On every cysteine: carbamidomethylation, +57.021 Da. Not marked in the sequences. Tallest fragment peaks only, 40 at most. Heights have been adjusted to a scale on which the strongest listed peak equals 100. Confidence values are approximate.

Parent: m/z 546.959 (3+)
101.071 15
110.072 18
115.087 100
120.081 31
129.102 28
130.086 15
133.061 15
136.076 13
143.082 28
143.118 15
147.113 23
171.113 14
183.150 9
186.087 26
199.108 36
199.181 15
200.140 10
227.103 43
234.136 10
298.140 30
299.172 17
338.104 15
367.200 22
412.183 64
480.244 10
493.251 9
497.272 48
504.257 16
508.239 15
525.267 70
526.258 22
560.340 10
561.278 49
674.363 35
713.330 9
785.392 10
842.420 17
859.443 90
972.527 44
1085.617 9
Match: [+43.0058]-VPEANILGQIGHGYK (very strong, 99%)
Modified residues: carbamylation on the N-terminus
Protein's organism: Homo sapiens
Observed mass: 1637.855 Da
Annotation: 101.07 -> imm Q; 110.07 -> imm H; 115.09 -> a1; 129.10 -> y1-H2O; 130.09 -> y1-NH3; 136.08 -> imm Y; 143.08 -> b1; 143.12 -> internal LG-CO; 147.11 -> y1; 171.11 -> internal LG; 186.09 -> internal AN; 199.11 -> internal PE-CO; 227.10 -> internal PE; 298.14 -> internal PEA; 299.17 -> internal ANI; 367.20 -> y3; 412.18 -> internal PEAN; 504.26 -> y4; 525.27 -> internal PEANI; 561.28 -> y5; 674.36 -> y6; 785.39 -> y7-NH3; 842.42 -> y8-NH3; 859.44 -> y8; 972.53 -> y9; 1085.62 -> y10

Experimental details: The biological source of the sample is Homo sapiens. Conditions of this sample: material: liver tissue; method: LC-MS/MS, Q Exactive HF. Protease: trypsin. Dissociation method: HCD.